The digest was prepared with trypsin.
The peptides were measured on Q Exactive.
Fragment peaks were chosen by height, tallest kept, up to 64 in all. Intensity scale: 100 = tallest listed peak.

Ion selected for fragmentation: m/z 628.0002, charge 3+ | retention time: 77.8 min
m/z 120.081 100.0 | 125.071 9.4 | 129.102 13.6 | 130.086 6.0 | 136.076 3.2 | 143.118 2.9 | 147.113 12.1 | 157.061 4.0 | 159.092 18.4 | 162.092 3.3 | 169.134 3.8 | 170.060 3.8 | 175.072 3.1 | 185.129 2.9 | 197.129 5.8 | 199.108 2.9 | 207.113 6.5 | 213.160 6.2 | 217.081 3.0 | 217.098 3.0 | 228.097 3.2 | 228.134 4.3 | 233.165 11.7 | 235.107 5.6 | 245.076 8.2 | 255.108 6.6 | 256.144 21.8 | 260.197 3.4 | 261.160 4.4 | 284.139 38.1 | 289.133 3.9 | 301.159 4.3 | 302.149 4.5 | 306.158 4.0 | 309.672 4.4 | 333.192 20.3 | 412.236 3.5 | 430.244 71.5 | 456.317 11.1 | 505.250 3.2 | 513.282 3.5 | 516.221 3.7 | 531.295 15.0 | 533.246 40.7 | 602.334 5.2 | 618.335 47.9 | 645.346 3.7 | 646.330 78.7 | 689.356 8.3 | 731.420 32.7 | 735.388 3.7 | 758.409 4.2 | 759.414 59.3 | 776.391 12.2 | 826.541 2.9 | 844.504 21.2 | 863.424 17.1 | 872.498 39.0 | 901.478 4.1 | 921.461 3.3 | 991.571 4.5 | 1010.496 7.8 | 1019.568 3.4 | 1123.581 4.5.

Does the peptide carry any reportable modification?
None to report.

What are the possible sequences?
DRFNLILFSSSATPWK, almost certain

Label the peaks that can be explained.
{"147.113": "y1", "333.192": "y2", "430.244": "y3", "531.295": "y4", "602.334": "y5", "689.356": "y6", "776.391": "y7", "863.424": "y8", "1010.496": "y9", "1123.581": "y10", "533.246": "b4", "646.330": "b5", "759.414": "b6", "872.498": "b7", "1019.568": "b8", "129.102": "y1-18", "130.086": "y1-17", "412.236": "y3-18", "207.113": "y3-17(2+)", "513.282": "y4-18", "255.108": "b2-17", "516.221": "b4-17", "505.250": "a4", "618.335": "a5", "731.420": "a6", "844.504": "a7", "991.571": "a8", "157.061": "internal SS-18", "175.072": "internal SS", "199.108": "internal TP", "217.098": "internal FS-18", "228.134": "internal NL", "233.165": "internal LF-28", "235.107": "internal FS", "256.144": "internal PW-28", "261.160": "internal LF", "284.139": "internal PW", "120.081": "imm F", "159.092": "imm W"}

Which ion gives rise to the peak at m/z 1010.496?
The ion at m/z 1010.496 is y9, corresponding to the last 9 residues (FSSSATPWK), charge 1+.